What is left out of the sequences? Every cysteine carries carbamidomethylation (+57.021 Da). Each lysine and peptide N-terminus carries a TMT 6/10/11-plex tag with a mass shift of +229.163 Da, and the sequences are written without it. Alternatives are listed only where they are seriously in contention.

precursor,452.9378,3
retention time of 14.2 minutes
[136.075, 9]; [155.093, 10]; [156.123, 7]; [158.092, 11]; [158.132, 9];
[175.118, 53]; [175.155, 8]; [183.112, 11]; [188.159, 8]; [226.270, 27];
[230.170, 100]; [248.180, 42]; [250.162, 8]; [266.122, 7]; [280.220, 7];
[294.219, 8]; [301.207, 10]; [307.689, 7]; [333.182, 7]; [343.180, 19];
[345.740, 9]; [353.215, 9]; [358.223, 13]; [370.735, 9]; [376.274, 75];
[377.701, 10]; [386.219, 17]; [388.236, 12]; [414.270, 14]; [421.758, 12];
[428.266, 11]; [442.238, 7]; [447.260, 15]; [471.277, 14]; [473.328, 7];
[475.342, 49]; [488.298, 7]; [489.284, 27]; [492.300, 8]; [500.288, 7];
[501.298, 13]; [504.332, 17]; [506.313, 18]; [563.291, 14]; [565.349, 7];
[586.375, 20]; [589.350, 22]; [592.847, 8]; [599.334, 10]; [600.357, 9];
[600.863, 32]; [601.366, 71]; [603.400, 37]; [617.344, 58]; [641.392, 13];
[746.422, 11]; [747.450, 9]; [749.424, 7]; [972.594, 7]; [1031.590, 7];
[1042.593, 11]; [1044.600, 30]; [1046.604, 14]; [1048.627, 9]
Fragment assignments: 376.274 y1+ +K; 475.342 y2+ +V; 603.400 y3+ +Q; 370.735 y4++ +H; 301.207 b1+ +A; 388.236 b2+ +S; 489.284 b3+ +T; 617.344 b4+ +Q; 377.701 b5++ +H; 586.375 y3-NH3+; 471.277 b3-H2O+; 599.334 b4-H2O+; 589.350 a4+; 447.260 parent-NH3+++; 230.170 intact tag
Matches:
1. ASTQHQVK (confidence 99%)
Monoisotopic mass: 1355.7927 Da
Intensity explained: 41%
Precursor neutral mass: 1355.792 Da

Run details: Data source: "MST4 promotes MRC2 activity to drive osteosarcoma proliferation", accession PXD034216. Biological source: Homo sapiens. Sample conditions: strain: SaOS-2; material: osteosarcoma cells; tmt mix: MST4 overexpression and empty vector control, three replicates each. Digestion was done with trypsin. For these measurements the instrument was Orbitrap Fusion and fragmentation was done by HCD.